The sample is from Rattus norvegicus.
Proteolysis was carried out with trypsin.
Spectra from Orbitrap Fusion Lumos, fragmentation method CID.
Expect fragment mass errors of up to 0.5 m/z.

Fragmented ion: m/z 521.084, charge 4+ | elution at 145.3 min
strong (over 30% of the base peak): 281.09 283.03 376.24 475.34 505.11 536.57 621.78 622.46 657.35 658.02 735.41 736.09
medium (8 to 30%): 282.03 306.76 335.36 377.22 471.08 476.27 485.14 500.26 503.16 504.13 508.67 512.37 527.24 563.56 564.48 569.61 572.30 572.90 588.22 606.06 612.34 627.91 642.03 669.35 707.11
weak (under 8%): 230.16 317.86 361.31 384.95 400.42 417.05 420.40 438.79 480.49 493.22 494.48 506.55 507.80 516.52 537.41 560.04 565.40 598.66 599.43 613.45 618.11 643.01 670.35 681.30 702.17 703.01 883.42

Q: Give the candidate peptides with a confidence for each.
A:
* [TMT6plex]-K[TMT6plex]VLC[Carbamidomethyl]LAVAVGHVK[TMT6plex] (0.99)

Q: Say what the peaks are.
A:
y3^2 306.76
y1 376.24
y1 isotope 377.22
b3^2 400.42
y6^2 420.40
y2 475.34
y2 isotope 476.27
b4^2 480.49
y8^2 505.11
b11^3 536.57
b6-H2O^2 or b12-H2O^3 563.56
b12^3 569.61
b6^2 572.30
y3 612.34
y3 isotope 613.45
b7^2 621.78
y10^2 642.03
b8^2 657.35
y4 669.35
y4 isotope 670.35
b9^2 707.11
b10^2 735.41

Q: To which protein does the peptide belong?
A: Large ribosomal subunit protein uL1 (Rpl10a, P62907), residues 161 to 173; the same sequence is also encoded elsewhere (other genes: 3).